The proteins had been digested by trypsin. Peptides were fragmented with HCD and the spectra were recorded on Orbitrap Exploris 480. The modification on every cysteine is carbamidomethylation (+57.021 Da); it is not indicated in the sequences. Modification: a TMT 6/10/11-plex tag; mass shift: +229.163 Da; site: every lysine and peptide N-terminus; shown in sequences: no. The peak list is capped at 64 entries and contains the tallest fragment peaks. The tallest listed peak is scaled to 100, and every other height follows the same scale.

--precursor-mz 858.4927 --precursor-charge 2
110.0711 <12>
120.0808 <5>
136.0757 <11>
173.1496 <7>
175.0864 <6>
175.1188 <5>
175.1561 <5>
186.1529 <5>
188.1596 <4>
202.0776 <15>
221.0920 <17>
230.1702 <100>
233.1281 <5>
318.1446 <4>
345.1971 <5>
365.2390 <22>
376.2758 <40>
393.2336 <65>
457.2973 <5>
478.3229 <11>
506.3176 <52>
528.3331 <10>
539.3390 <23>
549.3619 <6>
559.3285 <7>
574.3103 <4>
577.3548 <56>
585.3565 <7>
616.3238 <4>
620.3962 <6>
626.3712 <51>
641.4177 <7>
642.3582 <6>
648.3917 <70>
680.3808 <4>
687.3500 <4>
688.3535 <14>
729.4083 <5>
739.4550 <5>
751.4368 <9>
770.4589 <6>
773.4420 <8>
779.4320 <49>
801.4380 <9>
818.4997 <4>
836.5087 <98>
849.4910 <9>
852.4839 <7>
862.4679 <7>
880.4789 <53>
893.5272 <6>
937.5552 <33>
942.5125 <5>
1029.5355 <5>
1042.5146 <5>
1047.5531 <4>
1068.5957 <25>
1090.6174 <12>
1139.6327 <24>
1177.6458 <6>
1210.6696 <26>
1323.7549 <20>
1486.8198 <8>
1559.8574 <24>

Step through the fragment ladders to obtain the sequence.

Converting the precursor at m/z 858.4927 (2+) to neutral mass gives 1714.971 Da.

Start at 19.018 (water plus a proton) and follow the y series from the C-terminus:
y1 376.2758: +357.2580 = K(+229.16)
y2 539.3390: +163.0632 = Y
y3 626.3712: +87.0322 = S
y4 739.4550: +113.0838 = L/I
y5 836.5087: +97.0537 = P
y6 937.5552: +101.0465 = T
y7 1068.5957: +131.0405 = M
y8 1139.6327: +71.0370 = A
y9 1210.6696: +71.0369 = A
y10 1323.7549: +113.0853 = L/I
Subtracting the last y ion from MH+: 392.22 = Y with the terminal +229.16

b ions in order from the N-terminus, measured from a proton (1.007):
b1 393.2336: +392.2263 = Y with the terminal +229.16
b2 506.3176: +113.0840 = L/I
b3 577.3548: +71.0372 = A
b4 648.3917: +71.0369 = A
b5 779.4320: +131.0403 = M
b6 880.4789: +101.0469 = T
b8 1090.6174: +210.1385 = perhaps L/I + P (order unknown)
b9 1177.6458: +87.0284 = S
MH+ - H2O - last b ion: 520.32 = perhaps K(+229.16) + Y (order unknown)

Peptide: YLAAMTPISYK | calculated mass: 1714.973 Da. The masses do not tell L from I, so that choice is not read from the ladders.

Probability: 0.99
What each peak is: imm(Y) at 136.0757, tag ion at 230.1702, a1 at 365.2390, y1 at 376.2758, b1 at 393.2336, a2 at 478.3229, b2 at 506.3176, y2 at 539.3390, a3 at 549.3619, b3 at 577.3548, a4 at 620.3962, y3 at 626.3712, b4 at 648.3917, y4 at 739.4550, a5 at 751.4368, b5 at 779.4320, y5-H2O at 818.4997, y5 at 836.5087, precursor-H2O++ at 849.4910, a6 at 852.4839, b6-H2O at 862.4679, b6 at 880.4789, y6 at 937.5552, y7 at 1068.5957, b8 at 1090.6174, y8 at 1139.6327, b9 at 1177.6458, y9 at 1210.6696, y10 at 1323.7549